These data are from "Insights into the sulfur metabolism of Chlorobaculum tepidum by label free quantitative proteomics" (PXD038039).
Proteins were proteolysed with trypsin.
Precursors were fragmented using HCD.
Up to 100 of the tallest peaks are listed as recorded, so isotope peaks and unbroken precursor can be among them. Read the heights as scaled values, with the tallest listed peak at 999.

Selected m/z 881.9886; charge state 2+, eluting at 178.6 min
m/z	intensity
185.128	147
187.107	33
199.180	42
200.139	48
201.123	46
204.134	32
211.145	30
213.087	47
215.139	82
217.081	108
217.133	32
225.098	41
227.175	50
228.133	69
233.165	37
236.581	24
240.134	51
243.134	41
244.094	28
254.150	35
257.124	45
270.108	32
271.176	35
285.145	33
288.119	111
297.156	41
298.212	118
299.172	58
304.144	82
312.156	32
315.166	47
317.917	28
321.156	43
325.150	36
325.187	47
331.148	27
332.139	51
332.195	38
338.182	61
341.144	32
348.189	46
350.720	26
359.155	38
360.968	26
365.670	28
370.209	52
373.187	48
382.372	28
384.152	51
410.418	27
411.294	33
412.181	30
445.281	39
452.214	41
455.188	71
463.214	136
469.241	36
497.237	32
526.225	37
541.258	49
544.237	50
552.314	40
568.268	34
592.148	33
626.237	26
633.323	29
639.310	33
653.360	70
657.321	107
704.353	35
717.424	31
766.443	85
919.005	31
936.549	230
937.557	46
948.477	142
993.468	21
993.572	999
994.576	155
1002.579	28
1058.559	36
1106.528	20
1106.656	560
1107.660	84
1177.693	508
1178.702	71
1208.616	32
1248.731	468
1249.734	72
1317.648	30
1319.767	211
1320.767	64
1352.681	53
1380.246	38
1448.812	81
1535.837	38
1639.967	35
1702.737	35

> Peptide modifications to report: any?
No, there is none to report.

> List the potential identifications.
GGISEAAAIGGLLTTLYR
Confidence: 0.99

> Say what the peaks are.
y2 = 338.182, y4 = 552.314, y5 = 653.360, y6 = 766.443, y8 = 936.549, y9 = 993.572, y10 = 1106.656, y11 = 1177.693, y12 = 1248.731, y13 = 1319.767, y14 = 1448.812, y15 = 1535.837, b3 = 228.133, b4 = 315.166, b8 = 657.321, y2-NH3 = 321.156, b4-H2O = 297.156, b6-H2O = 497.237, b7-H2O = 568.268, b8-H2O = 639.310, a3 = 200.139, int. AI = 185.128, int. LL-CO = 199.180, int. IS = 201.123, int. LT = 215.139, int. SE = 217.081, int. LL = 227.175, int. SEA-H2O = 270.108, int. SEA = 288.119, int. AIGG = 299.172, int. SEAA = 359.155, y8 13C = 937.557, y9 13C = 994.576, y10 13C = 1107.660, y11 13C = 1178.702, y12 13C = 1249.734, y13 13C = 1320.767

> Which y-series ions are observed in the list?
y2, y4, y5, y6, y8, y9, y10, y11, y12, y13, y14 and y15.

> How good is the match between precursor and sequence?
With a calculated m/z of 881.9885, the error comes to +0.1 ppm.

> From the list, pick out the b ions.
b3, b4 and b8.